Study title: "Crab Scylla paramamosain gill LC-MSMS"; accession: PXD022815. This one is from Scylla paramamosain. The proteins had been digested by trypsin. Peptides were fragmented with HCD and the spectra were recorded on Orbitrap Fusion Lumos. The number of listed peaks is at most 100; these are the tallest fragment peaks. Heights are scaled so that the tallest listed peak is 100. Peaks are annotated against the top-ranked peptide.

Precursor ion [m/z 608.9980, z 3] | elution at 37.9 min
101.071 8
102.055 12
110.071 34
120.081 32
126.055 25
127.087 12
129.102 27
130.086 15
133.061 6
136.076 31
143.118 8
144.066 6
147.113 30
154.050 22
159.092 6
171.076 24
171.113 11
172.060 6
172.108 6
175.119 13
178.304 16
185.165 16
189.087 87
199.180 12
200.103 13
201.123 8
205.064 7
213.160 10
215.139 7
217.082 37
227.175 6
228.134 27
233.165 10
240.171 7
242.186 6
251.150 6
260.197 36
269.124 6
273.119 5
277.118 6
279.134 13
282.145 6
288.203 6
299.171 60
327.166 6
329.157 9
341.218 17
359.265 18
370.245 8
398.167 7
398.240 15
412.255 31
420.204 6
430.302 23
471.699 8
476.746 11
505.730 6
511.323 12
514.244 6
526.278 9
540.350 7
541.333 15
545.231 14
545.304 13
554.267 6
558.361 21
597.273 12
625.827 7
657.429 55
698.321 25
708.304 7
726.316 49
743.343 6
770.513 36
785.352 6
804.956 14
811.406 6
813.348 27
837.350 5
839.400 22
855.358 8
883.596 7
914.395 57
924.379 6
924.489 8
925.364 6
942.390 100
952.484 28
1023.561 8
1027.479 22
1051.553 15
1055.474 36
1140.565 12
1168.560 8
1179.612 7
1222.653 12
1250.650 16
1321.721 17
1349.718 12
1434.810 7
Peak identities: 942.39: b9, 189.09: a2, 299.17: internal-VQA, 914.40: a9, 657.43: y6, 217.08: b2, 1055.47: b10, 770.51: y7, 260.20: y2, 412.26: internal-IVQA, 147.11: y1, 813.35: b8, 129.10: y1-H2O, 430.30: y4, 1027.48: a10, 558.36: y5, 359.27: y3, 341.22: internal-IVQ, 130.09: y1-NH3, 541.33: y5-NH3, 398.24: internal-VQAV, 545.23: b5, 804.96: y15 2+, 102.06: immonium E, 1140.57: a11, 329.16: internal-GDR, 471.70: b9 2+, 101.07: immonium Q, 1168.56: b11, 398.17: internal-PGNE, 883.60: y8, 925.36: b9-NH3, 269.12: internal-PGN, 242.19: y2-H2O, 924.38: b9-H2O, 785.35: a8, 273.12: b5 2+
Leading candidate: SEGDRPGNELIVQAVLK (high)
Mods: none
Monoisotopic mass: 1823.9741 Da
Precursor error: -1.1 ppm
Intensity explained: 53%
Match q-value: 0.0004